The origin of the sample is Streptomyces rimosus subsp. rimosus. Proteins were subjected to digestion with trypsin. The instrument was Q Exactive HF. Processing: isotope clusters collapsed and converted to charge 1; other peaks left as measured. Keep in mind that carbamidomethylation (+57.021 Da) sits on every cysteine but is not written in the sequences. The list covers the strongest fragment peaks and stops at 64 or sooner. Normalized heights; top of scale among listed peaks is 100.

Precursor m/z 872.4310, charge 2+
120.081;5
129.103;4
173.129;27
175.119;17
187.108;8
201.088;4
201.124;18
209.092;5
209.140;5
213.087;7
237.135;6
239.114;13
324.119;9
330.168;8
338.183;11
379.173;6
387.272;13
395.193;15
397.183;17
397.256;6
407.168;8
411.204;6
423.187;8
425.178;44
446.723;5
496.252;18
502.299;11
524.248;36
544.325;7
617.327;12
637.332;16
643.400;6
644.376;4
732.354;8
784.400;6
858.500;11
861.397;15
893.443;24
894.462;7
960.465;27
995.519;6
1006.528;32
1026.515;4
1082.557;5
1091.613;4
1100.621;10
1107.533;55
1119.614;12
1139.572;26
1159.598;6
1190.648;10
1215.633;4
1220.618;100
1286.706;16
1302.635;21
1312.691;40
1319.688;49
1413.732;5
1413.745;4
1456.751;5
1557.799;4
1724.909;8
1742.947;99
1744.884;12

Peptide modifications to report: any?
Modifications to report: none.

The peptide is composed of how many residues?
Residue count: 15.

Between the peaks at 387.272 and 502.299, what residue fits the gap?
A difference of 115.027 is observed; it matches aspartate (D), residue mass 115.027.

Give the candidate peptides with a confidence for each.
{"ADTHVLFVEDDDVIR": 0.99}

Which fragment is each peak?
m/z 120.081: imm. F
m/z 175.119: y1
m/z 209.140: internal HV-CO
m/z 237.135: internal HV
m/z 239.114: internal TH
m/z 338.183: internal THV
m/z 387.272: y3
m/z 397.183: a4
m/z 407.168: b4-H2O
m/z 425.178: b4
m/z 496.252: a5
m/z 502.299: y4
m/z 524.248: b5
m/z 617.327: y5
m/z 637.332: b6
m/z 732.354: y6
m/z 784.400: b7
m/z 861.397: y7
m/z 960.465: y8
m/z 1107.533: y9
m/z 1220.618: y10
m/z 1319.688: y11
m/z 1456.751: y12
m/z 1557.799: y13

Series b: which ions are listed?
b4, b5, b6 and b7.

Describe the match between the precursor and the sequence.
From the calculated m/z, 872.4310, an error of 0.0 ppm follows.

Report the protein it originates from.
Transcriptional regulatory protein CseB (cseB, A0ABY3Z180), residues 2 to 16.